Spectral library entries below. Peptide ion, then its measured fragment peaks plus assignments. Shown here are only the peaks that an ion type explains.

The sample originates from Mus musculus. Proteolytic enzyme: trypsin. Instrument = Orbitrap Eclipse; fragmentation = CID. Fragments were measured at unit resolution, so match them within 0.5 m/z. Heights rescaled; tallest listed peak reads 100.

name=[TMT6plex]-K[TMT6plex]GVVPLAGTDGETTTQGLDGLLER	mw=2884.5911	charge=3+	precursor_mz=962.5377
# peak_mz,INTENSITY,label
372.50,16,b3 2+
422.20,33,b4 2+
562.84,22,b7 2+
587.30,41,y5 or b1
591.11,19,b8 2+
699.28,100,b10 2+
702.19,17,y6
727.63,16,b11 2+
792.44,77,b12 2+
842.46,66,b4 or b13 2+
872.39,60,y8
884.45,18,b14-NH3 2+ or b14-H2O 2+
934.86,26,b15-H2O 2+ or b15-NH3 2+
1007.84,35,b16 2+
1101.47,15,y10
1150.33,21,b19 2+ or y23 2+
1303.62,15,y12
Estimated confidence: 0.99